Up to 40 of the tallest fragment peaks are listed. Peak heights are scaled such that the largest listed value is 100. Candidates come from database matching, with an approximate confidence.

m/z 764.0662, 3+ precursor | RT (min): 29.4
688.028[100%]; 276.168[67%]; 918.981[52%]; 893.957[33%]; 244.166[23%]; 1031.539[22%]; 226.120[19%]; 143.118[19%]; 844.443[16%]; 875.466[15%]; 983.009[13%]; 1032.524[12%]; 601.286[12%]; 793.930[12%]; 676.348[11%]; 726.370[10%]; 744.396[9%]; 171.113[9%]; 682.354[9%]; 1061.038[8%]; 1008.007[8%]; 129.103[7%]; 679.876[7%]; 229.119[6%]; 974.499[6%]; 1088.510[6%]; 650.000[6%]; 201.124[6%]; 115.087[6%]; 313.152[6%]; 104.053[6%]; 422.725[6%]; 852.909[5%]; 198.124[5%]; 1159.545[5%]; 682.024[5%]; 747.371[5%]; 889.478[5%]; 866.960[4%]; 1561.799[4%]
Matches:
1) LDPQSYVEKEAIREAGIDTR - fairly high
Modifications: none; Molecular formula: C98H160N28O35; Monoisotopic mass: 2289.1601 Da; Bond coverage: 10 of 19; Source protein: Fructose-1,6-bisphosphatase (glpX, Q72BU5); Measured neutral mass: 2289.177 Da; Stretches of unproven order: K9-G16, I17-D18, T19-R20
Identified fragments: {"internal GI-CO": 143.118, "internal GI": 171.113, "internal PQ-CO": 198.124, "a2": 201.124, "internal PQ": 226.120, "b2": 229.119, "y2": 276.168, "internal PQS": 313.152, "y12++": 679.876, "y18+++": 688.028, "y19+++": 726.370, "y13++": 744.396, "y14++": 793.930, "y15-NH3++": 866.960, "y15++": 875.466, "b16++": 893.957, "y16++": 918.981, "y17-NH3++": 974.499, "y17++": 983.009, "b18++": 1008.007, "y18++": 1031.539}

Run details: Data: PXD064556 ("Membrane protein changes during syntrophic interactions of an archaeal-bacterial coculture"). Species listed for the study: Nitratidesulfovibrio vulgaris str. Hildenborough and Methanococcus maripaludis S2. Sample details: material: whole cells; medium: CCMA medium, anaerobic, 37 °C; time: stationary phase. Enzyme: trypsin. Fragment spectra were generated by HCD and measured on Orbitrap Exploris 480.